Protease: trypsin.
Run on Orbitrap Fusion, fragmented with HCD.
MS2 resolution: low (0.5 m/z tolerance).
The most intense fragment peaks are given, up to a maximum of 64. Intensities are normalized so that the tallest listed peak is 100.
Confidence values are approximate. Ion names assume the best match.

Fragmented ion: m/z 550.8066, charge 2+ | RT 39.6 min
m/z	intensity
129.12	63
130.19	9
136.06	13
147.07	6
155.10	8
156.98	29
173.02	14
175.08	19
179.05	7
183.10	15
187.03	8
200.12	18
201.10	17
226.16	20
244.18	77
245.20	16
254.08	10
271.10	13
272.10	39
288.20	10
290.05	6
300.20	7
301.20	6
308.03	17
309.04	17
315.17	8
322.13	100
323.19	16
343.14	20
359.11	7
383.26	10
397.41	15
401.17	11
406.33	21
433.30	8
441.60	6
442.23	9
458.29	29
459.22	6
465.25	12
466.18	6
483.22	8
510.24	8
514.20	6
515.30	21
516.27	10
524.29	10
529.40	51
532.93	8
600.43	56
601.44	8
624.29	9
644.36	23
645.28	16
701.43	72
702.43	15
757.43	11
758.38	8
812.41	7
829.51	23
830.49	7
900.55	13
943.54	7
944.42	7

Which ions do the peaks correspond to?
y1 175.08, y2 288.20, y3 401.17, y4 458.29, y5 529.40, y6 600.43, y7 701.43, y8 829.51, y9 900.55, b2 201.10, b3 272.10, y8-NH3 812.41, b2-H2O 183.10, b3-H2O 254.08, b5-H2O 483.22, a2 173.02, a3 244.18, y3-H2O or b4-NH3 383.26, y4 iso1 459.22, y6 iso1 601.44, y7 iso1 702.43, y8 iso1 830.49

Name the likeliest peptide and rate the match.
EAAQTAAGLIR - 99%